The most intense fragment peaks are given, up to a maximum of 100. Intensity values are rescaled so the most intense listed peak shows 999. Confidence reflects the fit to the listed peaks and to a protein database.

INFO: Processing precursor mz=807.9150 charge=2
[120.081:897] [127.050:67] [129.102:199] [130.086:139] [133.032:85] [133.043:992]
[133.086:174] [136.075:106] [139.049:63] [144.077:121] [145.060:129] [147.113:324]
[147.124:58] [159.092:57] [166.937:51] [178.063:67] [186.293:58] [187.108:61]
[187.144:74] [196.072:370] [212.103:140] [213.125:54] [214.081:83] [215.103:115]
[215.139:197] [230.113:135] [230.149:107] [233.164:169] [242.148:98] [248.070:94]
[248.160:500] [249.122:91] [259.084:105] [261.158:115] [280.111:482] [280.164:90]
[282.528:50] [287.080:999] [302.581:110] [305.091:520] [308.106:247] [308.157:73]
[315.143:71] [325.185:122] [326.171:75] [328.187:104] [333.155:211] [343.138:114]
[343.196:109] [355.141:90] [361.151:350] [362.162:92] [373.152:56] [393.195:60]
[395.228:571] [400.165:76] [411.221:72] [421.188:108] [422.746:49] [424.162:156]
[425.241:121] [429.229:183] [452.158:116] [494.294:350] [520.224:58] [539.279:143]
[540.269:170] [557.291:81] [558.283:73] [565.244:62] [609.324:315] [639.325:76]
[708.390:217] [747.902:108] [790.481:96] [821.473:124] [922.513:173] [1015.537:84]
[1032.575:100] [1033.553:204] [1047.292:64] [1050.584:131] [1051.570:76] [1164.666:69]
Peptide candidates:
1. GSC(cam)FIQTLVDVFTK: near certain
Modifications: carbamidomethylation on C3
Monoisotopic mass: 1613.8123 Da
Explained intensity: 69%
Backbone bonds with an ion: 12 of 13
Observed mass: 1613.815 Da
Peaks accounted for: {"y1": 147.113, "y2": 248.160, "y3": 395.228, "y4": 494.294, "y5": 609.324, "y6": 708.390, "y7": 821.473, "y8": 922.513, "y9": 1050.584, "b2": 145.060, "b3": 305.091, "b4": 452.158, "b5": 565.244, "y1-H2O": 129.102, "y1-NH3": 130.086, "y2-H2O": 230.149, "y9-H2O": 1032.575, "y9-NH3": 1033.553, "b2-H2O": 127.050, "b3-H2O": 287.080, "a4": 424.162, "int. VD-CO": 187.108, "int. TL-CO": 187.144, "int. QT-H2O": 212.103, "int. VD": 215.103, "int. TL": 215.139, "int. QT": 230.113, "int. FI-CO": 233.164, "int. IQ": 242.148, "int. SC(cam)": 248.070, "int. FT": 249.122, "int. FI": 261.158, "int. C(cam)F-CO": 280.111, "int. C(cam)F": 308.106, "int. IQT-H2O": 325.185, "int. LVD": 328.187, "int. IQT": 343.196, "int. C(cam)FI": 421.188, "F immonium": 120.081, "C(cam) immonium": 133.043}

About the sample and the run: Proteolysis: trypsin. Spectra were recorded on Q Exactive HF using HCD fragmentation.